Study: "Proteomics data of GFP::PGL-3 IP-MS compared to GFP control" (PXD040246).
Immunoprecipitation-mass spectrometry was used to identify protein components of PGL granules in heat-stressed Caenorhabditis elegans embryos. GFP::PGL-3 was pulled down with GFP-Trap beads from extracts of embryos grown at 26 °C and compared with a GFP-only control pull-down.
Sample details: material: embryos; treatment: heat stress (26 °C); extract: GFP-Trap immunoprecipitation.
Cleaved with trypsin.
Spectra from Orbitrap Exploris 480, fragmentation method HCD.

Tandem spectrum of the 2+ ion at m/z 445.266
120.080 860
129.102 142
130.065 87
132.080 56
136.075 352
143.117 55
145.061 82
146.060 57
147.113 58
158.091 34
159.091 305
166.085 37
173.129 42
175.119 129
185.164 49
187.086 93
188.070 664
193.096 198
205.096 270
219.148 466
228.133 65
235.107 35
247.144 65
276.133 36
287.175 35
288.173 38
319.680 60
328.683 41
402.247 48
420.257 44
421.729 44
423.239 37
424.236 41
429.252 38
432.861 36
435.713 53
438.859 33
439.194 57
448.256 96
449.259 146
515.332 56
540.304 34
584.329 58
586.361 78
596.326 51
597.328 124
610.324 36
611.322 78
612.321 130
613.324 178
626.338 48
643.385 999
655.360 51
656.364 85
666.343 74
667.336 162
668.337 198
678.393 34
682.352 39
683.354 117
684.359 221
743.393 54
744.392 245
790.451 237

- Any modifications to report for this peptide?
  Negative.

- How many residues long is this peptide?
  Peptide length = 8 residues.

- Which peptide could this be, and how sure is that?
  VFGALNIR (high, 99%)

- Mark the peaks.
  y1+ 175.119, y3+ 402.247, y4+ 515.332, y5+ 586.361, y6+ 643.385, y7+ 790.451, b2+ 247.144, y1-NH3+ 158.091, b6-H2O+ 584.329, a2+ 219.148, internal-FGA 276.133, Imm-F 120.080

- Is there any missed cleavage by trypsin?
  No, none.

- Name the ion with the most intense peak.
  m/z 643.385 is y6+: the last 6 residues (GALNIR), charge 1+.

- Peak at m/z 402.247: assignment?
  Identity of m/z 402.247: y3+ - the last 3 residues (NIR), charge 1+.